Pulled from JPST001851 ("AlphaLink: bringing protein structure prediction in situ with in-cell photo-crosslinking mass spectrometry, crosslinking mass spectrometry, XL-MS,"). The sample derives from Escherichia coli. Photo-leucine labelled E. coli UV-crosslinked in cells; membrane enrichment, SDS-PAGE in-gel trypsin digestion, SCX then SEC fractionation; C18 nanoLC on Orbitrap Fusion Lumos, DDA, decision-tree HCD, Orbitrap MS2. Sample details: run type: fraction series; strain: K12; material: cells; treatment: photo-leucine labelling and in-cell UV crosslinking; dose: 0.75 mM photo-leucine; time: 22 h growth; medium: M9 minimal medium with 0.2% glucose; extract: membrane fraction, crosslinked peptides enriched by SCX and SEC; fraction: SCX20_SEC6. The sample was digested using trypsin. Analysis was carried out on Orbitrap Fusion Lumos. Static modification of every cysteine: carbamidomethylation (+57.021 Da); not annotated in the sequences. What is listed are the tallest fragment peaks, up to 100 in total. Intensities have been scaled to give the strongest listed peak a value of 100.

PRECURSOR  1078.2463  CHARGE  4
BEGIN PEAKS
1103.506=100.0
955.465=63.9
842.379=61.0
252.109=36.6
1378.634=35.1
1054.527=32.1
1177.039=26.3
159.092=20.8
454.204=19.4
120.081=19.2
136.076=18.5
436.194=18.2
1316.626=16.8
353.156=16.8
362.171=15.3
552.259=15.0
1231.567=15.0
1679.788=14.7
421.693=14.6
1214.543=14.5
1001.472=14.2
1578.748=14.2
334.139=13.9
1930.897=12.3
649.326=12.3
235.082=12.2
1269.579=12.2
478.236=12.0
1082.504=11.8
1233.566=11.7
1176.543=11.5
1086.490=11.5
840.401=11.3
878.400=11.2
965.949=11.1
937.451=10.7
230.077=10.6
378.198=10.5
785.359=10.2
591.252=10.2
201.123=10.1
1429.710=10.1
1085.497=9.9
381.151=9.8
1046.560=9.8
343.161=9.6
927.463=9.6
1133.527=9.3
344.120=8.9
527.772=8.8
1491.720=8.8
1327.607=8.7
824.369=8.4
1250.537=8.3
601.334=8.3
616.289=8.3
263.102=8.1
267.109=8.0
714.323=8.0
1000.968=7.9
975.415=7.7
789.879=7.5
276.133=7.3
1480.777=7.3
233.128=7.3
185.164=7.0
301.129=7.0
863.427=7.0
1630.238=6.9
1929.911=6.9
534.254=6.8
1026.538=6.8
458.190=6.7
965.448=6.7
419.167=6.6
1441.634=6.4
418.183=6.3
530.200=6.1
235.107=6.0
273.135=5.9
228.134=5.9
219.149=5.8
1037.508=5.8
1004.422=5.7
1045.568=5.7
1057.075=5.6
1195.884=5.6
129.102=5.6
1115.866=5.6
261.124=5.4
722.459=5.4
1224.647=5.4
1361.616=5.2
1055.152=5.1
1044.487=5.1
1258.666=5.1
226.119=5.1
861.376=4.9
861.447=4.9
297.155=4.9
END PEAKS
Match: NHTTPYAGLVFDINDNWSTYASYTSIFQPQNDRDSSGK
Certainty: 99%
Mods: none; Molecular formula: C190H273N51O65; Calculated mass: 4308.9625 Da; Intensity explained: 81%; Backbone bonds with an ion: 25 of 37; Protein: Hydroxamate siderophore receptor FhuE (fhuE, P16869); Location: 490-527; Organism: Escherichia coli; Neutral mass: 4308.956 Da
Interpreted peaks: immonium F = 120.081, y1-H2O+ = 129.102, immonium Y = 136.076, immonium W = 159.092, int. SI = 201.123, int. QP = 226.119, int. IN = 228.134, int. ND = 230.077, int. PY-CO = 233.128, b2-NH3+ = 235.082, int. YA = 235.107, b2+ = 252.109, int. PY = 261.124, int. FD = 263.102, int. NW-CO = 273.135, b5++ = 276.133, int. NW = 301.129, int. DIN = 343.161, int. NDN = 344.120, b3+ = 353.156, int. TPY = 362.171, y4+ = 378.198, b8++ = 421.693, b4-H2O+ = 436.194, b4+ = 454.204, int. DIND = 458.190, b9++ = 478.236, b10++ = 527.772, int. NDNW = 530.200, y10++ = 552.259, int. PYAGLV = 601.334, y11++ = 616.289, y6+ = 649.326, b6+ = 714.323, b7+ = 785.359, y14++ = 789.879, b8-H2O+ = 824.369, y15++ = 840.401, b8+ = 842.379, y8-NH3+ = 861.376, y8+ = 878.400, a9+ = 927.463, b9-H2O+ = 937.451, b9+ = 955.465, y17++ = 965.448, y17++ M+1 = 965.949, y18++ = 1000.968, y18++ M+1 = 1001.472, a10+ = 1026.538, b10-NH3+ = 1037.508, b10+ = 1054.527, y19++ = 1082.504, y10-H2O+ = 1085.497, y10-NH3+ = 1086.490, y10+ = 1103.506, y21++ = 1176.543, y21++ M+1 = 1177.039, y11-NH3+ = 1214.543, y11+ = 1231.567, y22++ = 1269.579, b12+ = 1316.626, y12-NH3+ = 1361.616, y12+ = 1378.634, b13+ = 1429.710, y13+ = 1491.720, y14+ = 1578.748, y15+ = 1679.788, y17+ = 1929.911